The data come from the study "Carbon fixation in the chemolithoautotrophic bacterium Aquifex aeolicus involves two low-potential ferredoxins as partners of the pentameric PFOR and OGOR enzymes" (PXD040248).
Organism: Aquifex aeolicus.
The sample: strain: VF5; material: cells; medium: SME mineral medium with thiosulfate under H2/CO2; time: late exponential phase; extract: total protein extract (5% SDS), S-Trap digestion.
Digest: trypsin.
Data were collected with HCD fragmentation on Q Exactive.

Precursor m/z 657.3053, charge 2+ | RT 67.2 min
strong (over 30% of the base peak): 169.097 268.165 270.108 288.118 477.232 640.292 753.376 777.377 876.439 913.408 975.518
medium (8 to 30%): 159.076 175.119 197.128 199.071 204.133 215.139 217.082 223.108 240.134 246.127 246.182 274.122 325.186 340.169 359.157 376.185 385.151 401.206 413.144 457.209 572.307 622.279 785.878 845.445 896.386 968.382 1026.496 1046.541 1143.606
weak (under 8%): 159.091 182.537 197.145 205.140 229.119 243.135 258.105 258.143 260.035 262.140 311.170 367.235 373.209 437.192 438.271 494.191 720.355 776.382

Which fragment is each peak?
159.076 b2, 199.071 SE-H2O internal, 215.139 EI-CO internal, 217.082 SE internal, 243.135 EI internal, 246.127 IC[+57.0215]-CO internal, 262.140 y2, 270.108 b3-H2O, 274.122 IC[+57.0215] internal, 288.118 b3, 359.157 y3-NH3, 373.209 a4, 376.185 y3, 401.206 b4, 457.209 y7²⁺, 477.232 y4, 494.191 YTND internal, 622.279 y5-H2O, 640.292 y5, 753.376 y6, 896.386 y7-NH3, 913.408 y7, 1026.496 y8

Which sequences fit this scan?
ASEIC[+57.0215]IYTNDK
Certainty: almost certain